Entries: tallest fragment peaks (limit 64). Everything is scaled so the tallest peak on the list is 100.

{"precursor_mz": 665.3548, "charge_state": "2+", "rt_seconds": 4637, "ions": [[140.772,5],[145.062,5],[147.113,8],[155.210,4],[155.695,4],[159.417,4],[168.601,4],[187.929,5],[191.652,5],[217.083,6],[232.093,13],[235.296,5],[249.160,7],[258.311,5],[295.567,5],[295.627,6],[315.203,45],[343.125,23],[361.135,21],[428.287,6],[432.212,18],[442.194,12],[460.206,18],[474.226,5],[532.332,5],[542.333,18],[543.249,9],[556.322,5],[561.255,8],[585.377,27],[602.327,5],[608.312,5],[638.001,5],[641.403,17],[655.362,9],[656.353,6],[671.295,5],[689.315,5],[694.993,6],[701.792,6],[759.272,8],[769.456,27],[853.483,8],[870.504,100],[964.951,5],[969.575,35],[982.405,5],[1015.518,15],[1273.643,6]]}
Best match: SGSEVTQVNLPAK
Estimated confidence: firm
PTMs: none | Chemical formula: C56H96N16O21 | Calculated monoisotopic mass: 1328.6936 Da | Intensity explained: 73% | From protein: ATP synthase subunit delta, mitochondrial (ATP16, Q12165) | Specificity: one end was not made by the enzyme | Order not shown by the fragments: S1-G2, P11-A12
Ion assignments:
b2 145.062
y1 147.113
int. SE 217.083
b3 232.093
y3 315.203
b4-H2O 343.125
b4 361.135
y4 428.287
a5 432.212
b5-H2O 442.194
b5 460.206
y5 542.333
b6-H2O 543.249
b6 561.255
y6 641.403
precursor-H2O²⁺ 656.353
b7-H2O 671.295
b7 689.315
y7 769.456
y8-NH3 853.483
y8 870.504
y9 969.575
b10 1015.518

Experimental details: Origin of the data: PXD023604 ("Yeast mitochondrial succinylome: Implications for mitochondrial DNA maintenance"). This one is from Saccharomyces cerevisiae. Experimental condition: material: mitochondria (mitoplasts); genotype: wild type; extract: anti-succinyllysine enrichment. Proteins were subjected to digestion with trypsin. How were the spectra acquired? On LTQ Orbitrap Elite, using HCD.